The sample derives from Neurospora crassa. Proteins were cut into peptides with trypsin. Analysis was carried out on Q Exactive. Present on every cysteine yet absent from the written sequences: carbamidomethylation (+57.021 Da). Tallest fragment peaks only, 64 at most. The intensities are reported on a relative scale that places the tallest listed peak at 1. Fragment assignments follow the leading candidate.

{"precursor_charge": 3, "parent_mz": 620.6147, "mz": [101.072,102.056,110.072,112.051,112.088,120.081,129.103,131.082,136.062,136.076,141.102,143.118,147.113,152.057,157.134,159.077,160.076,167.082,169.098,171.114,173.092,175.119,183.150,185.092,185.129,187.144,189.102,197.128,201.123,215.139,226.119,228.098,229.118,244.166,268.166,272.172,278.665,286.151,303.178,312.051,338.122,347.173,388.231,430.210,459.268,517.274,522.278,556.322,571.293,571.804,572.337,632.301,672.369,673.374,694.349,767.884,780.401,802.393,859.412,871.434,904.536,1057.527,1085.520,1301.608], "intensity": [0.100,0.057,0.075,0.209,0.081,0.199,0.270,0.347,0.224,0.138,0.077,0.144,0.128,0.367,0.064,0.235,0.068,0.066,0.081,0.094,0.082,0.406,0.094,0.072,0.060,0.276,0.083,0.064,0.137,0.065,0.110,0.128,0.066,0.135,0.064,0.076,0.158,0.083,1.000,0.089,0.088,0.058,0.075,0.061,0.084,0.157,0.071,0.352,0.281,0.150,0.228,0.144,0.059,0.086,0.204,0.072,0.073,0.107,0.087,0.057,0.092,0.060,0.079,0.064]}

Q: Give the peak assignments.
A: y1 (175.119) | y2 (303.178) | y4 (517.274) | y5 (632.301) | y9 (1057.527) | y12(2+) (694.349) | y13(2+) (767.884) | b2 (159.077) | y2-NH3 (286.151) | b3-H3PO4 (228.098) | b8-H3PO4 (802.393) | a2 (131.082) | imm. Q (101.072) | imm. R-NH3 (112.088) | imm. F (120.081)

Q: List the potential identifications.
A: SAS[+79.9663]FSSRPTNIDVDQR
Est. probability: 0.95
Could also be: S[+79.9663]ASFSSRPTNIDVDQR, 0.05
The site of the modification is ambiguous.

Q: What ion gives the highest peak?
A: The annotation at m/z 303.178 is y2, which stands for the last 2 residues (QR), charge 1+.

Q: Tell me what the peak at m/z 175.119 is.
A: That peak, m/z 175.119, is y1: the last residue (R), charge 1+.

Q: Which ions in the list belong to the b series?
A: b2.

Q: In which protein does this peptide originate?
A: MYND-type zinc finger protein samB (NCU01252, Q1K6K2), residues 157 to 172.